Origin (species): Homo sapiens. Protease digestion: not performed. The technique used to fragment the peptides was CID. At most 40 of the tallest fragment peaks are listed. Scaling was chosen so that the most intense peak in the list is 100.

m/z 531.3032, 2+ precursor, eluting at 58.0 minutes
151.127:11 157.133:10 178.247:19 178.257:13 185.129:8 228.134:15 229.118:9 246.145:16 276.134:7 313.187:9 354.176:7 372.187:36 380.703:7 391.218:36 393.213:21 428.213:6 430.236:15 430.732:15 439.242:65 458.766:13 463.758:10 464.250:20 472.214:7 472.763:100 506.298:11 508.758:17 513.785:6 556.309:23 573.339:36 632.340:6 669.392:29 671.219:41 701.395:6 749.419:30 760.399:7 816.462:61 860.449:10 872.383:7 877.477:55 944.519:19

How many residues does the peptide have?
9 residues.

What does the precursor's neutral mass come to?
The expression (m/z − 1.00728) × 2 evaluates to 1060.592 Da.

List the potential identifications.
AIQDKLFQV 0.99

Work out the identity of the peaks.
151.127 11 n/a
157.133 10 a2
178.247 19 n/a
178.257 13 n/a
185.129 8 b2
228.134 15 y2-H2O
229.118 9 y2-NH3
246.145 16 y2
276.134 7 internal-FQ
313.187 9 b3
354.176 7 n/a
372.187 36 internal-QDK
380.703 7 n/a
391.218 36 n/a
393.213 21 y3
428.213 6 b4
430.236 15 y7-H2O++
430.732 15 y7-NH3++
439.242 65 y7++
458.766 13 n/a
463.758 10 b8-H2O++
464.250 20 b8-NH3++
472.214 7 n/a
472.763 100 b8++
506.298 11 y4
508.758 17 n/a
513.785 6 n/a
556.309 23 b5
573.339 36 n/a
632.340 6 n/a
669.392 29 b6
671.219 41 n/a
701.395 6 n/a
749.419 30 y6
760.399 7 n/a
816.462 61 b7
860.449 10 y7-NH3
872.383 7 n/a
877.477 55 y7
944.519 19 b8

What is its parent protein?
MICOS complex subunit MIC25 (CHCHD6, Q9BRQ6), residues 96 to 104.

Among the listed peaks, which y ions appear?
y2, y3, y4, y6 and y7.

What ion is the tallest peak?
The signal at m/z 472.763 is annotated b8++: the first 8 residues (AIQDKLFQ), charge 2+.

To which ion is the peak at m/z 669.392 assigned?
The signal at m/z 669.392 is annotated b6: the first 6 residues (AIQDKL), charge 1+.